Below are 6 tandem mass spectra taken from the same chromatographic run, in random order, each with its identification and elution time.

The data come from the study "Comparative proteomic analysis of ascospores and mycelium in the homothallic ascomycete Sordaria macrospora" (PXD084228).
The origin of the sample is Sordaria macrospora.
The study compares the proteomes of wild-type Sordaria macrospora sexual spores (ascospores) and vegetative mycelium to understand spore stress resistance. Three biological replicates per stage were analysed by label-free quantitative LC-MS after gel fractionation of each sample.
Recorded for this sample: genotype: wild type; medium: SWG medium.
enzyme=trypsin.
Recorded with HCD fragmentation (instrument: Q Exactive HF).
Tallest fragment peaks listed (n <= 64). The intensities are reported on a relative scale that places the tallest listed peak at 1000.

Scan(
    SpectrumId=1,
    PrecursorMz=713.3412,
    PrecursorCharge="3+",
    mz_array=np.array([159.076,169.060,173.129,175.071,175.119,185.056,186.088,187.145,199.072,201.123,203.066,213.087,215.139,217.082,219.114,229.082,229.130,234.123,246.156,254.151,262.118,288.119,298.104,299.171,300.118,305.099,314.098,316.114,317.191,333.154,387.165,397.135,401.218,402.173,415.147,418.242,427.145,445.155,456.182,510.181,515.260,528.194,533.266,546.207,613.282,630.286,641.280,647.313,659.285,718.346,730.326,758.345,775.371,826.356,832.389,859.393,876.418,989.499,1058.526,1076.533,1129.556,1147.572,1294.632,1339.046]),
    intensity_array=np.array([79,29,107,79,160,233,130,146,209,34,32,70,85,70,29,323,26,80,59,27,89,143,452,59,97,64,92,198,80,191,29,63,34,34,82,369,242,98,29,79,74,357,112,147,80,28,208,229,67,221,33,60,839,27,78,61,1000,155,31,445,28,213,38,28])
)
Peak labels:
175.12,y1
246.16,y2
317.19,y3
418.24,y4
533.27,y5
647.31,y6
718.35,y7
775.37,y8
876.42,y9
989.50,y10
1076.53,y11
1147.57,y12
1294.63,y13
229.08,b2
316.11,b3
445.16,b4
546.21,b5
659.29,b6
730.33,b7
229.13,y2-NH3
401.22,y4-NH3
515.26,y5-H2O
630.29,y6-NH3
758.35,y8-NH3
859.39,y9-NH3
1058.53,y11-H2O
1129.56,y12-H2O
298.10,b3-H2O
427.15,b4-H2O
528.19,b5-H2O
641.28,b6-H2O
826.36,b8-H2O
288.12,a3
159.08,internal AS
173.13,internal SI-CO
175.07,internal DS-CO
185.06,internal DS-H2O
186.09,internal AN
187.15,internal TI-CO
199.07,internal SE-H2O
201.12,internal SI
203.07,internal DS
215.14,internal TI
217.08,internal SE
219.11,internal FA
234.12,internal NF-CO
262.12,internal NF
299.17,internal IAN
333.15,internal ANF
Proposed sequence: [+42.0106]-ADSETIANFASITGANDTAAR - 0.99
Retention time: 73.2 min

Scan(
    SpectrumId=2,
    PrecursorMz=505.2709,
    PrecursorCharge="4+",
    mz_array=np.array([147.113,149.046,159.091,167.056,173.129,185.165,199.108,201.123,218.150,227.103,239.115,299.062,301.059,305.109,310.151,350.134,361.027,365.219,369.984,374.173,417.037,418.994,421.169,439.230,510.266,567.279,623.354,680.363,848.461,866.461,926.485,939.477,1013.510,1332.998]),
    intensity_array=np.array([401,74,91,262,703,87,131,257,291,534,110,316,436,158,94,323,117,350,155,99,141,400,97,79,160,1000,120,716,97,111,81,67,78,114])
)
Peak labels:
147.11,y1
218.15,y2
365.22,y3
567.28,y5
680.36,y6
201.12,b2
439.23,b4
510.27,b5
623.35,b6
848.46,b8-H2O
173.13,a2
199.11,internal PE-CO
227.10,internal PE
239.12,internal TH
310.15,internal THA
350.13,internal SDF
374.17,internal PEF
421.17,internal SDFA
Proposed sequence: SITHALKDPEFVISDFAK - 0.99
Retention time: 48.0 min

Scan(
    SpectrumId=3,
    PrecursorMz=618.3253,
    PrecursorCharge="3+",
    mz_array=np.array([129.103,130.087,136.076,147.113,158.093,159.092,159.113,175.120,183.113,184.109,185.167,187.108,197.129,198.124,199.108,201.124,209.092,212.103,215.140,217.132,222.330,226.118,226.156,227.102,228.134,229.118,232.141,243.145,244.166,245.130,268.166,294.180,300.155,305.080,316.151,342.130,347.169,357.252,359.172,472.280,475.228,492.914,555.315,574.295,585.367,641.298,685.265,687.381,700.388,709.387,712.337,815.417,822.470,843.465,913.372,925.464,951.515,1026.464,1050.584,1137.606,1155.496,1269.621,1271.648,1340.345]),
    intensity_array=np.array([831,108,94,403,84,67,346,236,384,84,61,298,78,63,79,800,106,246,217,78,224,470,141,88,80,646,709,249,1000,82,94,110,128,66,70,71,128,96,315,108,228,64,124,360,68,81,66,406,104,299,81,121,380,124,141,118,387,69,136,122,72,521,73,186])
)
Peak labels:
147.11,y1
244.17,y2
357.25,y3
472.28,y4
585.37,y5
700.39,y6
815.42,y7
1269.62,y11
229.12,b2
925.46,b8
129.10,y1-H2O
130.09,y1-NH3
226.16,y2-H2O
201.12,a2
342.13,internal PED
685.27,internal PEDIDD
Proposed sequence: IDLNKPEDIDDIDLPK - 0.99
Retention time: 49.0 min

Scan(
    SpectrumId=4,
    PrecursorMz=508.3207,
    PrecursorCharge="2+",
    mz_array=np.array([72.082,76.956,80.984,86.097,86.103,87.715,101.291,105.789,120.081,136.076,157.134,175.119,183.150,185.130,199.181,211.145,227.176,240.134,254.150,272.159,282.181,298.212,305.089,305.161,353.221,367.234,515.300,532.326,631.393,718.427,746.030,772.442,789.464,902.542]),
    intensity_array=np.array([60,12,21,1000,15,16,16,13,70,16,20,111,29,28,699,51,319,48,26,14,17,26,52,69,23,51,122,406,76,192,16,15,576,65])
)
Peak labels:
175.12,y1
532.33,y4
631.39,y5
718.43,y6
789.46,y7
902.54,y8
227.18,b2
298.21,b3
305.16,y2-NH3
515.30,y4-NH3
772.44,y7-NH3
367.23,b4-H2O
199.18,a2
157.13,internal LA-CO
183.15,internal PL-CO
185.13,internal LA
211.15,internal PL
254.15,internal LAS-H2O
272.16,internal LAS
72.08,imm V
86.10,imm L/I
120.08,imm F
Proposed sequence: LLASVPLFR - 0.99
Retention time: 54.0 min

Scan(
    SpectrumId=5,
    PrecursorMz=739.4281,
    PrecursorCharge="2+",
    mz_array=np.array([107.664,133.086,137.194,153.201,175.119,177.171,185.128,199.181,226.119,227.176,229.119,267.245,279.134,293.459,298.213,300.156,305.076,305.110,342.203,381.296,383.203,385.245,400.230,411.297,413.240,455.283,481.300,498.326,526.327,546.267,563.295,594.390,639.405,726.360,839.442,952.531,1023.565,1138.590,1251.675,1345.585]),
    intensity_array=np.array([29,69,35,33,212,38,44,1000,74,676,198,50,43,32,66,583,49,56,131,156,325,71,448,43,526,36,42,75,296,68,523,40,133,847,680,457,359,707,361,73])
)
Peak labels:
175.12,y1
400.23,y3
563.30,y4
726.36,y5
839.44,y6
952.53,y7
1023.57,y8
1138.59,y9
1251.68,y10
227.18,b2
455.28,b4
526.33,b5
639.41,b6
383.20,y3-NH3
546.27,y4-NH3
199.18,a2
498.33,a5
185.13,internal AL
226.12,internal PQ
229.12,internal ID
298.21,internal ALL
300.16,internal IDA
342.20,internal LID
413.24,internal LIDA
Proposed sequence: LLIDALLYYPQR - 0.99
Retention time: 74.9 min

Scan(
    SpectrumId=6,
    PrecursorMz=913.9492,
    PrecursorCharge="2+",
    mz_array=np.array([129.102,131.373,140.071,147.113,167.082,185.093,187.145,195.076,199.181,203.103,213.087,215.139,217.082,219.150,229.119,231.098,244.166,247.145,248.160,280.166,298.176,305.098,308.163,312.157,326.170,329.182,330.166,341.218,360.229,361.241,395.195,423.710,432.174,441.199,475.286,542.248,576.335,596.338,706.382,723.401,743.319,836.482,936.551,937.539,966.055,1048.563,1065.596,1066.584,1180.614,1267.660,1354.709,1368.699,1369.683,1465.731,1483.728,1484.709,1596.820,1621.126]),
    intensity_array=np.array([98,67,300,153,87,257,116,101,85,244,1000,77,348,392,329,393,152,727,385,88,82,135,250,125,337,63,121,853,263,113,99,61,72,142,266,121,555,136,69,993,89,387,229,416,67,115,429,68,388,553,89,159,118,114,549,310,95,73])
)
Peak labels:
147.11,y1
248.16,y2
361.24,y3
475.29,y4
576.34,y5
723.40,y6
836.48,y7
937.54,y8
1065.60,y9
1180.61,y10
1267.66,y11
1368.70,y12
1483.73,y13
1596.82,y14
231.10,b2
129.10,y1-H2O
706.38,y6-NH3
1048.56,y9-NH3
1465.73,y13-H2O
213.09,b2-H2O
326.17,b3-H2O
441.20,b4-H2O
542.25,b5-H2O
203.10,a2
187.15,internal TI-CO
215.14,internal TI
217.08,internal DT
229.12,internal ID
312.16,internal TID-H2O
329.18,internal TNL
330.17,internal TID
432.17,internal TSDQ
Proposed sequence: ETIDTSDQTIFTNLTK - 0.90
Retention time: 54.0 min